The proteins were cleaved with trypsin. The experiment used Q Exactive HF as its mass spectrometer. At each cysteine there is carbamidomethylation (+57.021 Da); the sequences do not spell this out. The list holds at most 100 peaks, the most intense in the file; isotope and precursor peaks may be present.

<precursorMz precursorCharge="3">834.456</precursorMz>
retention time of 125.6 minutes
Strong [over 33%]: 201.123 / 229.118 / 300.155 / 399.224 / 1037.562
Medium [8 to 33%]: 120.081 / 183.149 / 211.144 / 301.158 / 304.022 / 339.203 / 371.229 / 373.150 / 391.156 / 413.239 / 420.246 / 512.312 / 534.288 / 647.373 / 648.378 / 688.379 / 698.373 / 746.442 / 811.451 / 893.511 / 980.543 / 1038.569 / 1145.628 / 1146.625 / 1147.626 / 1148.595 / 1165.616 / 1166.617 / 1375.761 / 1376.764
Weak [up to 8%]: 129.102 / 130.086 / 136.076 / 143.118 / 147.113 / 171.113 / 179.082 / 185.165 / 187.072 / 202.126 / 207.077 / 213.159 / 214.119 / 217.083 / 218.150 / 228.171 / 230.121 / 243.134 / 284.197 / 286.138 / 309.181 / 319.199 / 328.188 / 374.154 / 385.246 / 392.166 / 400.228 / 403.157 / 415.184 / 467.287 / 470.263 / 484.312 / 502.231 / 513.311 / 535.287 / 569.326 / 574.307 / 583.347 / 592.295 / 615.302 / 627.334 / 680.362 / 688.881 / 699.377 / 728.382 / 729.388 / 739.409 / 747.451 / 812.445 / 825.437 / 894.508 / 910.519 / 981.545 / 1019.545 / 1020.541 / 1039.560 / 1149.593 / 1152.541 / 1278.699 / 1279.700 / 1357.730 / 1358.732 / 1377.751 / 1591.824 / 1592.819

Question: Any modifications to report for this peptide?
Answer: No.

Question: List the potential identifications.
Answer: DIAVLGELVDTPLQGSFVINTTAK (high)

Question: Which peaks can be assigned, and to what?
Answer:
147.11 → y1
218.15 → y2
319.20 → y3
420.25 → y4
534.29 → y5
647.37 → y6
746.44 → y7
893.51 → y8
980.54 → y9
1037.56 → y10
1165.62 → y11
1278.70 → y12
1375.76 → y13
688.38 → y13++
1591.82 → y15
229.12 → b2
300.16 → b3
399.22 → b4
512.31 → b5
569.33 → b6
698.37 → b7
811.45 → b8
910.52 → b9
129.10 → y1-H2O
130.09 → y1-NH3
1019.55 → y10-H2O
1020.54 → y10-NH3
1148.60 → y11-NH3
574.31 → y11-H2O++
1357.73 → y13-H2O
1358.73 → y13-NH3
680.36 → b7-H2O
201.12 → a2
371.23 → a4
484.31 → a5
143.12 → internal-AV-CO
171.11 → internal-AV
183.15 → internal-PL-CO
185.17 → internal-VL-CO
187.07 → internal-GE
211.14 → internal-PL
213.16 → internal-VL
217.08 → internal-DT
243.13 → internal-EL
284.20 → internal-IAV
328.19 → internal-LVD
339.20 → internal-PLQ
413.24 → internal-LGEL
120.08 → imm. F
202.13 → a2 iso1
230.12 → b2 iso1
301.16 → b3 iso1
400.23 → b4 iso1
513.31 → b5 iso1
535.29 → y5 iso1
648.38 → y6 iso1
688.88 → y13++ iso1
699.38 → b7 iso1
747.45 → y7 iso1
894.51 → y8 iso1
981.55 → y9 iso1
1038.57 → y10 iso1
1149.59 → y11-NH3 iso1
1166.62 → y11 iso1
1279.70 → y12 iso1
1376.76 → y13 iso1
1592.82 → y15 iso1

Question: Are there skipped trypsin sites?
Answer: Zero missed sites.